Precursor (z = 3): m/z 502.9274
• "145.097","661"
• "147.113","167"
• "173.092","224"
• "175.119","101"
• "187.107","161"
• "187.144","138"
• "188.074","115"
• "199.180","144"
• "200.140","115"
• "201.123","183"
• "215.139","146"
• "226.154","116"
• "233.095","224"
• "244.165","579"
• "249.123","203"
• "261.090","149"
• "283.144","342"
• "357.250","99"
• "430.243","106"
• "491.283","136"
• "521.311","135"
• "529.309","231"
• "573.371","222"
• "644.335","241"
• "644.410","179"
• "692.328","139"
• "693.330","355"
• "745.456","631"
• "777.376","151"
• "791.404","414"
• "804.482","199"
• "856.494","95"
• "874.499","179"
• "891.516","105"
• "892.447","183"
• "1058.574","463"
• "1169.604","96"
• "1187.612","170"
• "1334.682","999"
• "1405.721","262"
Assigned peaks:
147.113 y_1 +K
244.165 y_2 +P
357.250 y_3 +L
1058.574 y_9
1187.612 y_10 +E
1334.682 y_11 +F
1405.721 y_12 +A
173.092 b_2 +TA
226.154 y_2-H2O
1169.604 y_10-H2O
145.097 a_2
Candidates: {"TAFESDKEIELPK": "99%"}
Molecular formula: C67H107N15O24 | Theoretical neutral mass: 1505.7613 Da | Precursor mass error: -0.6 ppm | Intensity explained: 40% | Bonds covered: 7 of 12 | From protein: G-rich sequence factor 1 (Grsf1, Q8C5Q4) | Species: Mus musculus | Cleavage: one end was not made by the enzyme

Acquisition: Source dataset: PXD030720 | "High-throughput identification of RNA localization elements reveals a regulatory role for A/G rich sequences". Sample origin: Mus musculus. The sample: material: RNA pull-down eluate from differentiated neuronal cell lysate; extract: desthiobiotinylated RNA affinity purification. Digestion protease: trypsin. Instrument for these spectra: Q Exactive HF. Where isotope peaks gave a fragment's charge, it was converted to its singly charged m/z.